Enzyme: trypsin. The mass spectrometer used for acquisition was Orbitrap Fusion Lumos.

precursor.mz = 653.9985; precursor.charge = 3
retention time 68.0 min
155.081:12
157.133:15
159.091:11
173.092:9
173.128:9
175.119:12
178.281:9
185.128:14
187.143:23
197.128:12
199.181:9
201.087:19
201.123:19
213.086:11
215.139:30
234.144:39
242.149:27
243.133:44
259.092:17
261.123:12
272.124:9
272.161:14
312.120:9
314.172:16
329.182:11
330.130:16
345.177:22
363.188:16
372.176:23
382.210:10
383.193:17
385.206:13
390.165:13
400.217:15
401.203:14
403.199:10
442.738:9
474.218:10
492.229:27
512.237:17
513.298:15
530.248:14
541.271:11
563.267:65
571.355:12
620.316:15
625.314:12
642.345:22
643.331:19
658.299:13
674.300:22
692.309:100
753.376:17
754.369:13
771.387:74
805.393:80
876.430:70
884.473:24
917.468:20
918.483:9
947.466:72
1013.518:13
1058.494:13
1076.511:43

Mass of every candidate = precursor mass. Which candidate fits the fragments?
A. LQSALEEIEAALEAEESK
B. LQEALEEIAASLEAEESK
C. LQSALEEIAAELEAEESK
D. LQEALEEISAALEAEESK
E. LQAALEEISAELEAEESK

A, namely LQSALEEIEAALEAEESK.

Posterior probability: 0.99
Peak annotations: 157.133 internal AL-CO, 173.092 y3-H2O++, 185.128 internal AL, 201.087 internal EA, 215.139 internal LE-CO, 234.144 y2+, 242.149 b2+, 243.133 internal LE, 259.092 internal EE, 272.124 internal EAA, 272.161 internal SAL, 312.120 internal EAE-H2O, 314.172 internal ALE, 329.182 b3+, 330.130 internal EAE, 345.177 y3-H2O+, 363.188 y3+, 372.176 internal LEE, 382.210 b4-H2O+, 383.193 b4-NH3+, 385.206 internal IEAA, 400.217 b4+, 401.203 internal SALE, 403.199 y7++, 474.218 y4-H2O+, 492.229 y4+, 513.298 b5+, 530.248 y10-NH3++, 563.267 y5+, 625.314 b6-NH3+, 642.345 b6+, 674.300 y6-H2O+, 692.309 y6+, 753.376 b7-H2O+, 771.387 b7+, 805.393 y7+, 876.430 y8+, 884.473 b8+, 947.466 y9+, 1013.518 b9+, 1058.494 y10-H2O+, 1076.511 y10+